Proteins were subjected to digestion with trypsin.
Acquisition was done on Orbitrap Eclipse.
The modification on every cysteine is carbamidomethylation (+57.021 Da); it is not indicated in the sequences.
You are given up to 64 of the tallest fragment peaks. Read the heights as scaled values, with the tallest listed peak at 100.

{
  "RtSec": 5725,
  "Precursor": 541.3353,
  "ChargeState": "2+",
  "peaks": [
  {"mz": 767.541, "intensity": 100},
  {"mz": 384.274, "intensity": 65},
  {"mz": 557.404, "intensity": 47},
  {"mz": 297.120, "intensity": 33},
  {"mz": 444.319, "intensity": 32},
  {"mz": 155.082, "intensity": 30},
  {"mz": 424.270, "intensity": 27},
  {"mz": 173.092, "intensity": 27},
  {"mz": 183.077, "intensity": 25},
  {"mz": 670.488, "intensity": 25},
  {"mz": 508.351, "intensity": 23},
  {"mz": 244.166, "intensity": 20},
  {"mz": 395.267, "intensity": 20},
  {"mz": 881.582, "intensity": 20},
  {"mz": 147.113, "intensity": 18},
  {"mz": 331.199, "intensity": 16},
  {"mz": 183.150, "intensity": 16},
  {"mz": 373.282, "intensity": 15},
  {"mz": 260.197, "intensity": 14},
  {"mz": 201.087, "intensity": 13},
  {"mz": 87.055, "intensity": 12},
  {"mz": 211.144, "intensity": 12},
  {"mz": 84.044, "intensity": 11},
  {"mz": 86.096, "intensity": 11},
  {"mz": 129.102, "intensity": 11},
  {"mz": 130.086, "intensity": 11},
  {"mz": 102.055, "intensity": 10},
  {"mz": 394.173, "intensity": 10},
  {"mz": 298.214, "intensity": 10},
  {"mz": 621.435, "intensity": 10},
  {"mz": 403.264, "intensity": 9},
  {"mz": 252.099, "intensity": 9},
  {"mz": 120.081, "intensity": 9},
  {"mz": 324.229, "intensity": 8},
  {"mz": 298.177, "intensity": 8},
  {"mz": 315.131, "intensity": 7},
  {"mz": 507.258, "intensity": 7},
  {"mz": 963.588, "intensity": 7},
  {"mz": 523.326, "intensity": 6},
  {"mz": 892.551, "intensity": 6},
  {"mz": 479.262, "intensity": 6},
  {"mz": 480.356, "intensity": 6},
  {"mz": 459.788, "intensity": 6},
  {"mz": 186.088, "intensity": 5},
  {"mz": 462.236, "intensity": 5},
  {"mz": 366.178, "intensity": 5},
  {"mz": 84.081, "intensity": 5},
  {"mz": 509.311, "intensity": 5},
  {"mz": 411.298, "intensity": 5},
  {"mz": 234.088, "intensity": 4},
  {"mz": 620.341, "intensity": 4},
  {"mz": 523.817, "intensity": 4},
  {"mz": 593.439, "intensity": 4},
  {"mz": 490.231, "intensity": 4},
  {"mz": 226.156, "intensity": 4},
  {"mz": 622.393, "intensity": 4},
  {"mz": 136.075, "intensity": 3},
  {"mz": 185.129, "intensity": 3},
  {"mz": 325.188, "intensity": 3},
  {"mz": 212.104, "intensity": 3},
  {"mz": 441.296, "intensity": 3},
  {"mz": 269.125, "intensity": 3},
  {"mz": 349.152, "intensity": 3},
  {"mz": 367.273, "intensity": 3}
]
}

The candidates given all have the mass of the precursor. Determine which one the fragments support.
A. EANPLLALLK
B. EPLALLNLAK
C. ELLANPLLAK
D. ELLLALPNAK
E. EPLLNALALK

Chosen: A (EANPLLALLK).

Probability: 0.99
Peak labels:
84.04 imm E-H2O
84.08 imm K-NH3
86.10 imm L/I
87.06 imm N
102.06 a(1)
129.10 y(1)-H2O
130.09 y(1)-NH3
147.11 y(1)
173.09 a(2)
183.08 b(2)-H2O
183.15 internal PL-CO
185.13 internal LA
186.09 internal AN
201.09 b(2)
211.14 internal PL
212.10 internal NP
260.20 y(2)
297.12 b(3)-H2O
298.21 internal LLA
315.13 b(3)
324.23 internal PLL
325.19 internal NPL
373.28 y(3)
384.27 y(7)++
394.17 b(4)-H2O
395.27 internal PLLA
411.30 internal LLAL
441.30 y(8)++
444.32 y(4)
507.26 b(5)-H2O
508.35 internal PLLAL
557.40 y(5)
620.34 b(6)-H2O
621.44 internal PLLALL
670.49 y(6)
767.54 y(7)
881.58 y(8)